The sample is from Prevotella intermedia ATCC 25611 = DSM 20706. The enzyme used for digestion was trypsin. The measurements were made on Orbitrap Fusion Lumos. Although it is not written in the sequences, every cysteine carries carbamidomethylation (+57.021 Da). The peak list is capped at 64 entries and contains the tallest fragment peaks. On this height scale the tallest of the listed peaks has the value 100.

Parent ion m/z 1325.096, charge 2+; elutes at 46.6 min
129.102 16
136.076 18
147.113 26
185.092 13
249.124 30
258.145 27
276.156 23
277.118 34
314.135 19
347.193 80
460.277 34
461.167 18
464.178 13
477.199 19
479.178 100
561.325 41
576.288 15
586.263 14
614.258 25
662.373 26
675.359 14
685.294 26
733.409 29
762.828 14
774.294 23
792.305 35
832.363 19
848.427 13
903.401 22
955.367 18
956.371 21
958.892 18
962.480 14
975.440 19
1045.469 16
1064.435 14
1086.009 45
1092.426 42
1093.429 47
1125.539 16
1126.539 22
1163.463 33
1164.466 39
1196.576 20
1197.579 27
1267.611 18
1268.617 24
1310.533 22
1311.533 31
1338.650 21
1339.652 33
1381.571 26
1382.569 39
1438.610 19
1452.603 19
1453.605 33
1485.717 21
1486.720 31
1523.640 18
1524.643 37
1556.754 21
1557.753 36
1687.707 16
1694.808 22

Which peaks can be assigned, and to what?
147.113	y1
276.156	y2
347.193	y3
460.277	y4
561.325	y5
662.373	y6
733.409	y7
848.427	y8
962.480	y9
1125.539	y10
1196.576	y11
1267.611	y12
1338.650	y13
1485.717	y14
1556.754	y15
956.371	b8
1093.429	b9
1164.466	b10
1311.533	b11
1382.569	b12
1453.605	b13
1524.643	b14
762.828	b14++
1687.707	b15
958.892	b17++
129.102	y1-H2O
258.145	y2-H2O
185.092	PS internal
314.135	PSE internal
464.178	AYND internal
477.199	PSEY internal
614.258	PSEYH internal
685.294	PSEYHA internal
136.076	imm(Y)
1197.579	y11 isotope
1268.617	y12 isotope
1339.652	y13 isotope
1486.720	y14 isotope
1557.753	y15 isotope

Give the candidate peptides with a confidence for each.
YSNDPSEYHAFAAAYNDATTIAEK
Posterior probability: 0.99

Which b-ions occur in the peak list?
b8, b9, b10, b11, b12, b13, b14, b15 and b17.